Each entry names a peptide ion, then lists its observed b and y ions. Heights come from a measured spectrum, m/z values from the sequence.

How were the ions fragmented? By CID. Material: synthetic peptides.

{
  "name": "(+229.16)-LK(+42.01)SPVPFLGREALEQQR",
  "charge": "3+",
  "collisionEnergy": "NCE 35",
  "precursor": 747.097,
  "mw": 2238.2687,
  "ions": [[257.184, 2, "b2^2"], [300.700, 4, "b3^2"], [303.178, 2, "y2"], [343.254, 17, "b1"], [349.226, 3, "b4^2"], [398.760, 2, "b5^2"], [431.236, 31, "y3"], [447.287, 4, "b6^2"], [513.360, 34, "b2"], [515.275, 4, "y8^2"], [520.821, 1, "b7^2"], [543.786, 3, "y9^2"], [560.279, 8, "y4"], [577.363, 3, "b8^2"], [600.392, 55, "b3"], [673.363, 12, "y5"], [683.924, 24, "b10^2"], [697.445, 4, "b4"], [722.389, 19, "y12^2"], [748.445, 2, "b11^2"], [771.923, 3, "y13^2"], [783.964, 18, "b12^2"], [796.513, 70, "b5"], [820.449, 44, "y14^2"], [840.506, 31, "b13^2"], [863.965, 60, "y15^2"], [873.442, 22, "y7"], [905.027, 100, "b14^2"], [949.018, 90, "y16^2"], [969.057, 38, "b15^2"], [1033.086, 59, "b16^2"], [1040.634, 28, "b7"], [1086.565, 1, "y9"], [1153.718, 5, "b8"], [1210.740, 4, "b9"], [1366.841, 1, "b10"], [1443.770, 1, "y12"]]
}

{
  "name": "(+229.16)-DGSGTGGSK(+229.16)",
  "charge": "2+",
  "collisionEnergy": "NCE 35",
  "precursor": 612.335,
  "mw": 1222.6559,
  "ions": [[339.703, 1, "y5^2"], [345.197, 75, "b1"], [376.276, 24, "y1"], [402.219, 15, "b2"], [440.240, 2, "y8^2"], [463.308, 11, "y2"], [489.251, 28, "b3"], [520.329, 22, "y3"], [546.272, 15, "b4"], [577.351, 31, "y4"], [647.320, 16, "b5"], [678.398, 17, "y5"], [704.341, 8, "b6"], [735.420, 36, "y6"], [761.363, 9, "b7"], [822.452, 20, "y7"], [848.395, 12, "b8"], [879.473, 100, "y8"]]
}

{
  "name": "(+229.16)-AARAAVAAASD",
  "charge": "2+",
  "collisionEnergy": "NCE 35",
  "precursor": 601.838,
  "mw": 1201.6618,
  "ions": [[221.077, 7, "y2"], [292.114, 3, "y3"], [301.207, 3, "b1"], [335.714, 4, "b5^2"], [363.151, 3, "y4"], [372.244, 2, "b2"], [385.248, 10, "b6^2"], [420.766, 23, "b7^2"], [434.188, 1, "y5"], [456.285, 58, "b8^2"], [491.803, 97, "b9^2"], [528.346, 3, "b3"], [535.319, 100, "b10^2"], [670.420, 3, "b5"], [769.488, 9, "b6"], [831.432, 1, "y9"], [840.525, 10, "b7"], [902.469, 4, "y10"], [911.562, 14, "b8"], [982.600, 13, "b9"]]
}

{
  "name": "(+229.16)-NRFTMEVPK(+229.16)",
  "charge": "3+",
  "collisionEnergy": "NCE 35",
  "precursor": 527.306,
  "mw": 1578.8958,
  "ions": [[237.168, 10, "y2^2"], [250.661, 4, "b2^2"], [286.702, 1, "y3^2"], [324.195, 2, "b3^2"], [344.213, 1, "b1"], [374.719, 3, "b4^2"], [376.276, 25, "y1"], [416.744, 5, "y5^2"], [440.239, 9, "b5^2"], [467.267, 2, "y6^2"], [473.328, 88, "y2"], [500.314, 3, "b2"], [504.760, 100, "b6^2"], [540.802, 11, "y7^2"], [554.295, 47, "b7^2"], [572.397, 14, "y3"], [602.821, 6, "b8^2"], [618.852, 2, "y8^2"], [701.440, 3, "y4"], [832.480, 2, "y5"], [879.471, 2, "b5"], [933.528, 1, "y6"], [1008.513, 5, "b6"], [1107.582, 8, "b7"]]
}

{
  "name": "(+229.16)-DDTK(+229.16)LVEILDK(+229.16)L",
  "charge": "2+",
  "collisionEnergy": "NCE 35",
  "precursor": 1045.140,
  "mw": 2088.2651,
  "ions": [[345.197, 3, "b1"], [460.224, 15, "b2"], [489.360, 84, "y2"], [529.837, 1, "y7^2"], [561.272, 2, "b3"], [565.845, 2, "b6^2"], [586.379, 6, "y8^2"], [604.387, 12, "y3"], [630.366, 11, "b7^2"], [686.908, 5, "b8^2"], [717.471, 14, "y4"], [743.450, 4, "b9^2"], [765.008, 5, "y9^2"], [800.964, 26, "b10^2"], [815.531, 100, "y10^2"], [830.555, 19, "y5"], [873.045, 90, "y11^2"], [918.530, 15, "b4"], [959.597, 24, "y6"], [979.592, 54, "b11^2"], [1031.614, 12, "b5"], [1058.666, 12, "y7"], [1130.682, 20, "b6"], [1171.750, 12, "y8"], [1259.725, 24, "b7"], [1372.809, 14, "b8"], [1485.893, 14, "b9"], [1529.008, 3, "y9"], [1600.920, 69, "b10"], [1630.056, 12, "y10"], [1745.083, 5, "y11"]]
}

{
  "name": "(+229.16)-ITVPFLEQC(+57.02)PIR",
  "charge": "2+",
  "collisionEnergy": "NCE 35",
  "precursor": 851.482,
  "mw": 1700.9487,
  "ions": [[288.203, 2, "y2"], [343.254, 14, "b1"], [385.256, 3, "y3"], [444.302, 27, "b2"], [543.370, 27, "b3"], [545.286, 3, "y4"], [580.300, 100, "y9^2"], [629.834, 7, "y10^2"], [640.423, 2, "b4"], [673.345, 24, "y5"], [680.358, 7, "y11^2"], [787.492, 5, "b5"], [802.388, 5, "y6"], [900.576, 5, "b6"], [915.472, 3, "y7"], [1029.618, 15, "b7"], [1062.540, 2, "y8"], [1157.677, 3, "b8"], [1159.593, 93, "y9"], [1258.661, 10, "y10"], [1317.707, 3, "b9"], [1359.709, 31, "y11"], [1527.844, 17, "b11"]]
}

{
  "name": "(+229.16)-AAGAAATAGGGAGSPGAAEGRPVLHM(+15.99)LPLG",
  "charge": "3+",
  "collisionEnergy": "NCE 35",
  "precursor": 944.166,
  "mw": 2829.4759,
  "ions": [[286.176, 2, "y3"], [372.244, 1, "b2"], [398.723, 2, "y7^2"], [399.260, 2, "y4"], [500.303, 3, "b4"], [571.340, 5, "b5"], [603.345, 1, "y11^2"], [642.377, 3, "b6"], [683.354, 3, "y6"], [703.385, 1, "y13^2"], [743.425, 2, "b7"], [796.439, 3, "y7"], [814.462, 4, "b8"], [815.940, 8, "y16^2"], [859.456, 4, "y17^2"], [871.484, 4, "b9"], [887.967, 3, "y18^2"], [895.507, 3, "y8"], [919.969, 27, "b21^2"], [923.486, 100, "y19^2"], [928.505, 5, "b10"], [968.495, 1, "b22^2"], [985.526, 2, "b11"], [992.560, 3, "y9"], [1009.018, 2, "y22^2"], [1018.030, 3, "b23^2"], [1044.536, 2, "y23^2"], [1056.564, 3, "b12"], [1074.572, 14, "b24^2"], [1095.060, 1, "y24^2"], [1113.585, 2, "b13"], [1130.579, 2, "y25^2"], [1143.101, 11, "b25^2"], [1148.661, 1, "y10"], [1166.097, 1, "y26^2"], [1200.617, 8, "b14"], [1201.616, 6, "y27^2"], [1205.682, 2, "y11"], [1216.619, 3, "b26^2"], [1230.127, 1, "y28^2"], [1265.645, 2, "y29^2"], [1273.161, 11, "b27^2"], [1334.725, 1, "y12"], [1625.808, 2, "b19"], [1630.873, 4, "y16"]]
}

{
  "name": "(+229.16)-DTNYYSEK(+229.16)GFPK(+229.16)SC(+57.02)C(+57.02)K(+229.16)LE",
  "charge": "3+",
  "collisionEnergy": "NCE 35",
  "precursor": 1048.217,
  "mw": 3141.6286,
  "ions": [[345.197, 33, "b1"], [446.245, 6, "b2"], [560.288, 20, "b3"], [618.402, 10, "y3"], [691.880, 4, "y7^2"], [723.351, 27, "b4"], [730.377, 20, "b8^2"], [740.407, 61, "y8^2"], [758.888, 41, "b9^2"], [778.433, 14, "y4"], [813.941, 22, "y9^2"], [832.422, 57, "b10^2"], [842.452, 31, "y10^2"], [880.948, 10, "b11^2"], [886.414, 37, "b5"], [938.464, 29, "y5"], [973.446, 35, "b6"], [1021.081, 100, "y11^2"], [1025.496, 49, "y6"], [1059.577, 22, "b12^2"], [1085.602, 18, "y12^2"], [1102.489, 35, "b7"], [1103.093, 26, "b13^2"], [1129.118, 31, "y13^2"], [1183.109, 6, "b14^2"], [1210.650, 37, "y14^2"], [1263.124, 8, "b15^2"], [1292.181, 20, "y15^2"], [1349.203, 14, "y16^2"], [1382.754, 12, "y7"], [1399.727, 80, "y17^2"], [1441.753, 4, "b16^2"], [1459.747, 14, "b8"], [1479.806, 75, "y8"], [1498.295, 6, "b17^2"], [1516.768, 12, "b9"], [1626.875, 6, "y9"], [1663.837, 27, "b10"], [1683.896, 18, "y10"]]
}

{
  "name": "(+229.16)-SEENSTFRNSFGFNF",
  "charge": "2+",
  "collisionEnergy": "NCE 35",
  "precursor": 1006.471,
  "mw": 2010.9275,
  "ions": [[446.245, 4, "b2"], [575.287, 9, "b3"], [590.793, 4, "b8^2"], [631.287, 9, "y5"], [689.330, 13, "b4"], [691.331, 9, "b10^2"], [719.331, 4, "y12^2"], [764.865, 9, "b11^2"], [776.362, 22, "b5"], [783.852, 9, "y13^2"], [793.376, 13, "b12^2"], [832.362, 13, "y7"], [848.374, 17, "y14^2"], [866.910, 26, "b13^2"], [877.410, 26, "b6"], [923.932, 100, "b14^2"], [988.464, 70, "y8"], [1024.479, 4, "b7"], [1135.532, 9, "y9"], [1180.580, 9, "b8"], [1236.580, 9, "y10"], [1323.612, 17, "y11"], [1381.655, 4, "b10"], [1437.655, 9, "y12"], [1566.697, 9, "y13"]]
}